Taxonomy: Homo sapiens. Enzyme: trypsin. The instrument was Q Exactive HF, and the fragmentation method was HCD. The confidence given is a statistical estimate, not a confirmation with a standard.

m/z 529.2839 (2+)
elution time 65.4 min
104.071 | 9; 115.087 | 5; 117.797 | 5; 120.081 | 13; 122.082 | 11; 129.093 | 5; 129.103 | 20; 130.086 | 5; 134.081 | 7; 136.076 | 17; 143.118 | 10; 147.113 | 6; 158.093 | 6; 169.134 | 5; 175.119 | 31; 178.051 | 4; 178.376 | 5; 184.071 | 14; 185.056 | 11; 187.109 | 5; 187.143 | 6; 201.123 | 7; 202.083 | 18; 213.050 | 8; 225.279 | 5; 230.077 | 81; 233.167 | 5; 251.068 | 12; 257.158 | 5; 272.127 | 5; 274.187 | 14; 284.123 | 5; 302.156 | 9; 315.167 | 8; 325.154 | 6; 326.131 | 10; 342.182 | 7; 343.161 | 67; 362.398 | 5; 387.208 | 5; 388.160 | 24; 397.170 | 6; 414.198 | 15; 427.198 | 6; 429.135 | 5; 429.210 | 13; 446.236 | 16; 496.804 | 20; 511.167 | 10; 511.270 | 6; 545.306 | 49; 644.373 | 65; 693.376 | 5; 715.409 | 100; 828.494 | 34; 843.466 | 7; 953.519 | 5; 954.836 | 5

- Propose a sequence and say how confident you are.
  NDLAVVD[Carbamidomethyl]VR
Estimated confidence: probable, 90%

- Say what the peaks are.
  158.093 is y1-NH3, 175.119 is y1, 202.083 is a2, 213.050 is b2-NH3, 230.077 is b2, 257.158 is y2-NH3, 274.187 is y2, 315.167 is a3, 325.154 is b3-H2O, 326.131 is b3-NH3, 343.161 is b3, 397.170 is b4-NH3, 414.198 is b4, 429.210 is y3-NH3, 446.236 is y3, 545.306 is y4, 644.373 is y5, 715.409 is y6, 828.494 is y7